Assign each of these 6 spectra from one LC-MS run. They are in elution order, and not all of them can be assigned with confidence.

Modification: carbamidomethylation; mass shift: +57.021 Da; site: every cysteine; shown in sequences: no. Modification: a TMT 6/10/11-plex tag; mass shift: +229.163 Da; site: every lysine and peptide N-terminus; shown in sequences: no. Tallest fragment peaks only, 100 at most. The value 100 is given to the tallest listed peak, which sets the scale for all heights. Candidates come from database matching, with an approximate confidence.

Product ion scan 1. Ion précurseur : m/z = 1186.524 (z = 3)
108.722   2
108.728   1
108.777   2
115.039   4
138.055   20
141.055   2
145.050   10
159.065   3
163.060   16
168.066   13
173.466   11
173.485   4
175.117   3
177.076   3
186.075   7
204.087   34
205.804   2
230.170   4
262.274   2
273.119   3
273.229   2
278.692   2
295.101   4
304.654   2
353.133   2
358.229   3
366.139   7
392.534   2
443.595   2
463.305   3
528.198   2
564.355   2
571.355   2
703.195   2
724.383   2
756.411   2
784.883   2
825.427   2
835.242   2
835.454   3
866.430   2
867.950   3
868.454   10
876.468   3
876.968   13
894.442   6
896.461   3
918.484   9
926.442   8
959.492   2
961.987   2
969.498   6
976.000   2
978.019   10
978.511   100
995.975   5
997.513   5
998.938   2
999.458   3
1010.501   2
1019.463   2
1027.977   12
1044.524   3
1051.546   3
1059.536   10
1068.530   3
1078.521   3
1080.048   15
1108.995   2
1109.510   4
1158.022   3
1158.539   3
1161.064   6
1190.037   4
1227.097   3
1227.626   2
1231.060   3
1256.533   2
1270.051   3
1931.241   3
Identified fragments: -
Potential peptides: unidentified

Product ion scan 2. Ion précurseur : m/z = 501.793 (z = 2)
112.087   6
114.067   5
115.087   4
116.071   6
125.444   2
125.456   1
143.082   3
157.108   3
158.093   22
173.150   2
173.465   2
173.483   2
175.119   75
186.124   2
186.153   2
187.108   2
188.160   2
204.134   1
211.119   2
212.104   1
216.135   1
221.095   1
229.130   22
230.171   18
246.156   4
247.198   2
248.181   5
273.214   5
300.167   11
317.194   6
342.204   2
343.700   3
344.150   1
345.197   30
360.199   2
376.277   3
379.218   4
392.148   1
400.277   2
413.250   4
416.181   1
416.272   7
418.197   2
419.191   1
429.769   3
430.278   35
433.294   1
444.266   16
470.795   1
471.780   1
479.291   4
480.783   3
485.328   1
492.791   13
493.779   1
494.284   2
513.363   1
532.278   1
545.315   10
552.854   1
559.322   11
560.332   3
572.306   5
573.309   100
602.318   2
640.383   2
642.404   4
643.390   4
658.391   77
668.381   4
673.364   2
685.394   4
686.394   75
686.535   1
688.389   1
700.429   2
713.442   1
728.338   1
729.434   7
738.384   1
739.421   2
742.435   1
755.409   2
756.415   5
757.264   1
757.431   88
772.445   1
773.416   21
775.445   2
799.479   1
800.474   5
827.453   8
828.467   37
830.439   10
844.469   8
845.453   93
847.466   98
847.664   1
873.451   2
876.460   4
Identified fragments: 112.087 immonium R-NH3; 115.087 int AA-CO; 143.082 int AA; 157.108 y1-H2O; 158.093 y1-NH3; 175.119 y1; 229.130 y2-NH3; 230.171 tag ion; 246.156 y2; 300.167 y3-NH3; 317.194 y3; 342.204 int VEI; 345.197 b1; 413.250 y4-NH3; 416.272 a2; 430.278 y4; 444.266 b2; 492.791 prec-H2O(2+); 545.315 a3; 559.322 y5; 573.309 b3; 640.383 y6-H2O; 658.391 y6; 668.381 b4-H2O; 686.394 b4; 729.434 a5; 739.421 b5-H2O; 757.431 b5; 800.474 a6; 828.467 b6
Potential peptides:
  DVEIAAR (probable, 90%)
Chemical formula: C40[13C]4H76N11[15N]O14
Stretches of unproven order: none

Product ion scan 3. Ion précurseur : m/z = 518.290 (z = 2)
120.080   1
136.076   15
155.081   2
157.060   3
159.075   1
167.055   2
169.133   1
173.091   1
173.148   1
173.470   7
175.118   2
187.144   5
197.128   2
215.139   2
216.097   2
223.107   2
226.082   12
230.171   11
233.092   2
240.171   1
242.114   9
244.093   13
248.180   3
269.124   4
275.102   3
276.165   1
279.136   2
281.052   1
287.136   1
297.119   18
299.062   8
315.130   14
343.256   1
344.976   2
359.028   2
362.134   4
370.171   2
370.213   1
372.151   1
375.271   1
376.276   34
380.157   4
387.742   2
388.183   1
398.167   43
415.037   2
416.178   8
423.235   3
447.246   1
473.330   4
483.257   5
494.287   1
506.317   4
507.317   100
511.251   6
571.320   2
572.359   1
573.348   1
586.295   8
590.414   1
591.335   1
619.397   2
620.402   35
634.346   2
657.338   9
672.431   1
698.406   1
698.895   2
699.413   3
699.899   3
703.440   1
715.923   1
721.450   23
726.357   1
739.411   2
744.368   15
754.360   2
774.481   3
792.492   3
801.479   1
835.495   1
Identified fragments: -
Potential peptides: no peptide assigned

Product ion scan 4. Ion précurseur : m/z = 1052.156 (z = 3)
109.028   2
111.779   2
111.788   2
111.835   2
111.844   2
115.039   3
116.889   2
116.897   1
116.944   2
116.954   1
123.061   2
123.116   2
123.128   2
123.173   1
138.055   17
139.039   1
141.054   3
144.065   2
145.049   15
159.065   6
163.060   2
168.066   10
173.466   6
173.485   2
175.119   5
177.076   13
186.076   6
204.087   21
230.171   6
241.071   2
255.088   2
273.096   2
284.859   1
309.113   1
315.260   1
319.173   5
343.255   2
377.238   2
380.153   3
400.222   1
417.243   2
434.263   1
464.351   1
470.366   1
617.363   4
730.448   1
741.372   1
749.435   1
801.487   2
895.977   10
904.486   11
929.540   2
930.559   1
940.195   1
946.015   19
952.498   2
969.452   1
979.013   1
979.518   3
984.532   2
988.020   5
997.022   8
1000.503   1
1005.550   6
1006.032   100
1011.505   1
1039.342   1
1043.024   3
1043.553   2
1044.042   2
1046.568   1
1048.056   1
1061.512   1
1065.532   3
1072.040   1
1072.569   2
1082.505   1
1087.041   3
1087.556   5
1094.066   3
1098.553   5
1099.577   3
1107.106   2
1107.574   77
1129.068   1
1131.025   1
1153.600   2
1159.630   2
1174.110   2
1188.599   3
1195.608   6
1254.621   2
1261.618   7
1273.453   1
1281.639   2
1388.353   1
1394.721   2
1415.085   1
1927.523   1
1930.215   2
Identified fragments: -
Potential peptides: none found

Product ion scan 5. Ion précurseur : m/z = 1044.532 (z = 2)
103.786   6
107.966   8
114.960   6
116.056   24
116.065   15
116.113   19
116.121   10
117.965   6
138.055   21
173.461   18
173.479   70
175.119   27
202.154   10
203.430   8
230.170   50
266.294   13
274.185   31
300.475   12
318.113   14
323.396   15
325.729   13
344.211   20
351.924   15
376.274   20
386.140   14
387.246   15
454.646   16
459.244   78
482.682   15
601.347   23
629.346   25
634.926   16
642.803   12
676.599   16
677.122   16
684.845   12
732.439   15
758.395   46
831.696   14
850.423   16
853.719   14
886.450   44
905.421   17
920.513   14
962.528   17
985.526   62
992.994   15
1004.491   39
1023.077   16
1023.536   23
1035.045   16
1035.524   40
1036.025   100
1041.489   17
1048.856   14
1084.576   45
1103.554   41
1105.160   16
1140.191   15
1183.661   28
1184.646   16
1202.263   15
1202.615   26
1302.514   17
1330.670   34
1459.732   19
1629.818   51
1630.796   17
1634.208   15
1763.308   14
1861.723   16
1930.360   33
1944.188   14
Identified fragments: 175.119 y1; 230.170 tag ion; 274.185 y2; 344.211 b1; 459.244 b2; 629.346 b4; 758.395 b5; 886.450 b6; 905.421 y8; 985.526 b7; 1004.491 y9; 1035.524 prec-H2O(2+); 1036.025 prec-NH3(2+); 1084.576 b8; 1103.554 y10; 1183.661 b9; 1202.615 y11; 1330.670 y12; 1459.732 y13; 1629.818 y15
Potential peptides:
  NDGLEQVVVCGVEGEVR (secure, 98%)
Chemical formula: C84[13C]4H147N24[15N]O31S
From protein: Bardet-Biedl syndrome 2 protein homolog (CHLRE_06g257250v5, A0A2K3DMF6)
Stretches of unproven order: G3-L4, C10-E15

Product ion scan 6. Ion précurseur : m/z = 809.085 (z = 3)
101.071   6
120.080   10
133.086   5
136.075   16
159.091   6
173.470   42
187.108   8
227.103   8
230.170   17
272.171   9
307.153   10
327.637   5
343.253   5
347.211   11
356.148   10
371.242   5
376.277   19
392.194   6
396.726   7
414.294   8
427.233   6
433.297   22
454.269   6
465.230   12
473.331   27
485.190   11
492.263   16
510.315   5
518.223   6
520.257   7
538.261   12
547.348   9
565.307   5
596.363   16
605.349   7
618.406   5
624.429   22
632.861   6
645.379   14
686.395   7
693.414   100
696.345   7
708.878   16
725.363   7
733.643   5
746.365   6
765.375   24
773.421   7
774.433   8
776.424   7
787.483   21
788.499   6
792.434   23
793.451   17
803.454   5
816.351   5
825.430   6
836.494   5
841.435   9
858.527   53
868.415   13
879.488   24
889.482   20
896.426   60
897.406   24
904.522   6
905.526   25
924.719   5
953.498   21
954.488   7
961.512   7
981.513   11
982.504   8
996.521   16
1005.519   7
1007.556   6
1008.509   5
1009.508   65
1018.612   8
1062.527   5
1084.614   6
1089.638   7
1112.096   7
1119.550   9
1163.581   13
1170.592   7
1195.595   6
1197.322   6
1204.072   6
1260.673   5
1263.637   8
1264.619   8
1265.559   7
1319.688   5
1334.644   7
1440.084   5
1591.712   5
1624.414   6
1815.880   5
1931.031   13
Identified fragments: 101.071 immonium Q; 120.080 immonium F; 136.075 immonium Y; 159.091 immonium W; 230.170 tag ion; 347.211 y4(2+); 376.277 y1; 433.297 y2; 492.263 b2; 538.261 int PGPGTQ; 596.363 y3; 605.349 b3; 693.414 y4; 708.878 y11(2+); 765.375 b4; 879.488 y5; 896.426 b5; 981.513 a6; 1007.556 y6; 1009.508 b6; 1163.581 b8; 1319.688 y10
Potential peptides:
  FDICMIPGPGTQWPYGK (secure, 99%)
Chemical formula: C107[13C]8H171N23[15N]2O28S2
From protein: Pherophorin domain-containing protein (CHLRE_02g095150v5, A0A2K3E1Y4)
Stretches of unproven order: F1-D2, P9-T11

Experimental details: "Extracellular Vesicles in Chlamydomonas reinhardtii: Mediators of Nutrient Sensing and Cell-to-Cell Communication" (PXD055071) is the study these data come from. Material from Chlamydomonas reinhardtii was analysed. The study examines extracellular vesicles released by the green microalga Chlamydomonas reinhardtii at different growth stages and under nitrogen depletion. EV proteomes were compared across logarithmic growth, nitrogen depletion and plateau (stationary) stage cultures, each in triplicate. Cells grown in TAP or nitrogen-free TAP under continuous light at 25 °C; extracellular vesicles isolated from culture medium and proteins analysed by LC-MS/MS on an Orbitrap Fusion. Sample details: material: extracellular vesicles from culture medium. Protease for the digest: trypsin. The fragmentation method was HCD, and the measurements were made on Orbitrap Fusion.